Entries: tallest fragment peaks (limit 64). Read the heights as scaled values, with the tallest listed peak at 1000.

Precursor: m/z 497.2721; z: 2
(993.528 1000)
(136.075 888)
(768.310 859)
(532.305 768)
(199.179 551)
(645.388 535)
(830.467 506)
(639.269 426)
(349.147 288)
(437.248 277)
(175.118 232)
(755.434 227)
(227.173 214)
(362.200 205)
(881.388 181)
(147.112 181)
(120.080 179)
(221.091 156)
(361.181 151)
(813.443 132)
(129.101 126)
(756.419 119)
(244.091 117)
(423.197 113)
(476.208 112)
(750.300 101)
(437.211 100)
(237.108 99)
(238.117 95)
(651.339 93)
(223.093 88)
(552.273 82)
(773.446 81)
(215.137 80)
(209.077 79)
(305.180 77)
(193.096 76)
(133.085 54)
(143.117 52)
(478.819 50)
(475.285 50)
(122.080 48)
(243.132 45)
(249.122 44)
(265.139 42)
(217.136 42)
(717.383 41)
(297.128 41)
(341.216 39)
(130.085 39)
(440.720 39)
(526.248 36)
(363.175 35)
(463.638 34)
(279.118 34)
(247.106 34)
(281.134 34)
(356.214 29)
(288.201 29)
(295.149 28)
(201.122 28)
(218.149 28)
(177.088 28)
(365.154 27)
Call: YGQLGLGSAK - 99%
Chemical formula: C44H72N12O14
Monoisotopic mass: 992.5291 Da
Explained intensity: 52%
Bonds covered: 9 of 9
Interpreted peaks: parent at 993.528; Imm-Y at 136.075; y6 at 532.305; y7 at 645.388; y9 at 830.467; b3 at 349.147; y8-H2O at 755.434; y4 at 362.200; y1 at 147.112; b2 at 221.091; y9-NH3 at 813.443; y1-H2O at 129.101; y8-NH3 at 756.419; y8 at 773.446; y3 at 305.180; a2 at 193.096; y5 at 475.285; int LGLG at 341.216; y1-NH3 at 130.085; y2-NH3 at 201.122; y2 at 218.149

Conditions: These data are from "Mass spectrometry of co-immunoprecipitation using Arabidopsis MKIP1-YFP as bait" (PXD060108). Sample origin: Arabidopsis thaliana. Experimental condition: strain: Col-0; extract: anti-YFP co-immunoprecipitate. enzyme=trypsin. For these measurements the instrument was Q Exactive. The peak lists were processed by MaxQuant, which moves fragments of known charge to their 1+ m/z.